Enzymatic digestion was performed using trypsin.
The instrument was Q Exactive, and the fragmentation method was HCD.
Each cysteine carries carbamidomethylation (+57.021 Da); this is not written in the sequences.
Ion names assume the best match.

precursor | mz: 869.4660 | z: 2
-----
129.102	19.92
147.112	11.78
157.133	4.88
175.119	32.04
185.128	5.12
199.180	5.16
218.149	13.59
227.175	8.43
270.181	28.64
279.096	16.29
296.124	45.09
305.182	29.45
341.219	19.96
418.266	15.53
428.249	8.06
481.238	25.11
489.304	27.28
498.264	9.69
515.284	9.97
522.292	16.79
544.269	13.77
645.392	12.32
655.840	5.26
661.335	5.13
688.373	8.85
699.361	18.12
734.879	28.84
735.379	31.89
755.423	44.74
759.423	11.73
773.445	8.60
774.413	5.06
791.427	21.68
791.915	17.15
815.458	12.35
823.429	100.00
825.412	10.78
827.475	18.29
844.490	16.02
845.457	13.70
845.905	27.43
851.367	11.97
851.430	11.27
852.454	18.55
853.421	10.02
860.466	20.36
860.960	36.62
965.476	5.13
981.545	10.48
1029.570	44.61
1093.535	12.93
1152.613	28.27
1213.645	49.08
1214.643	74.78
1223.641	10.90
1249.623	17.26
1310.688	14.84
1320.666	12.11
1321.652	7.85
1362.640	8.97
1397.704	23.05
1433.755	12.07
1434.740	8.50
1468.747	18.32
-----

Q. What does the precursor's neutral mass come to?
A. Result 1736.917 Da; calc: (m/z − 1.00728) × 2.

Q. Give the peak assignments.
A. {"147.11": "y1", "218.15": "y2", "305.18": "y3", "418.27": "y4", "489.30": "y5", "645.39": "y7", "773.45": "y8", "844.49": "y9", "981.55": "y10", "1152.61": "y12", "1223.64": "y13", "1310.69": "y14", "655.84": "y14^2", "1397.70": "y15", "699.36": "y15^2", "1468.75": "y16", "734.88": "y16^2", "791.43": "y17^2", "270.18": "b3", "341.22": "b4", "428.25": "b5", "515.28": "b6", "965.48": "b11", "1093.54": "b12", "1249.62": "b14", "1320.67": "b15", "1433.76": "b16", "129.10": "a2", "860.47": "parent-H2O^2", "860.96": "parent-NH3^2", "157.13": "internal IA-CO", "185.13": "internal IA", "735.38": "y16^2 isotope"}

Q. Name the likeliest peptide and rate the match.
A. GVIASSAGNHAQGVALSAK - confident

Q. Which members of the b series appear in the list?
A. b3, b4, b5, b6, b11, b12, b14, b15 and b16.

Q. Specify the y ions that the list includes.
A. y1, y2, y3, y4, y5, y7, y8, y9, y10, y12, y13, y14, y15, y16 and y17.

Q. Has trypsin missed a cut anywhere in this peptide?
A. Missed sites: 0.